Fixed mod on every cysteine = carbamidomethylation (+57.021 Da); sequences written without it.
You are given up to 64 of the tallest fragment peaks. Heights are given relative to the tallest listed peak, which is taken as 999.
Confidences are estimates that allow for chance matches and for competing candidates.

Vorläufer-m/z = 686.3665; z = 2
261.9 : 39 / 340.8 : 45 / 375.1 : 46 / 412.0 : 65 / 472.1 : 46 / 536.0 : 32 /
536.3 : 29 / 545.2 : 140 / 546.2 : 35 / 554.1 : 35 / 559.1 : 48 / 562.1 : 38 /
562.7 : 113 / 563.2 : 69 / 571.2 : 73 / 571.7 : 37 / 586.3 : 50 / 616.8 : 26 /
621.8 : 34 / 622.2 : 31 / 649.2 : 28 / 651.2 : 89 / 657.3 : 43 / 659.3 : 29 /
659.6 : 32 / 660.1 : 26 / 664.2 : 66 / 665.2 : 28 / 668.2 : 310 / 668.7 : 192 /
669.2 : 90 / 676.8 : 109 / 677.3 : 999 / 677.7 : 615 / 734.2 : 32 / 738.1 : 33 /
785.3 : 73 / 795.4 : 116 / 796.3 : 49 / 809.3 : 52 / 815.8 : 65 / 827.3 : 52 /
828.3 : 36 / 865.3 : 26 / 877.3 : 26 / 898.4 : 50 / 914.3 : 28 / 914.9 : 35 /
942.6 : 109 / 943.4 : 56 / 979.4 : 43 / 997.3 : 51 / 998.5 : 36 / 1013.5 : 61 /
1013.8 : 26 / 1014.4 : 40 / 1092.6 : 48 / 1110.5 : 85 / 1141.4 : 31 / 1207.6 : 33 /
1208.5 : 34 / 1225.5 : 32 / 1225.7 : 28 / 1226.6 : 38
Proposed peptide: ETQAFLHGLLDK
ID confidence: low, 50%
Could also be: ETQAFLHGLIDK, low, 50%
Fragment assignments for the leading candidate:
y2 261.9
y3 375.1
b4-H2O 412.0
y5 545.2
y5 M+1 546.2
b5-H2O 559.1
y10-H2O++ or y10-NH3++ 562.7
y10++ 571.2
y11++ 621.8
y6-H2O 664.2
precursor-H2O++ 677.3
y7 795.4
y7 M+1 796.3
b7-H2O 809.3
b7 827.3
b7 M+1 828.3
y8 942.6
y8 M+1 943.4
b9-H2O 979.4
y9 1013.5
b10 1110.5
y10 1141.4
b11-H2O 1207.6
b11-NH3 1208.5

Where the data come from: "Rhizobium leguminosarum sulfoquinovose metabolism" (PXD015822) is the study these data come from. Origin (species): Rhizobium cf. leguminosarum. Recorded for this sample: material: whole cell lysate; treatment: sulfoquinovose. The peptides come from proteins digested with trypsin. Recorded with CID fragmentation (instrument: LTQ Orbitrap Elite). Fragments were measured at unit resolution, so match them within 0.5 m/z.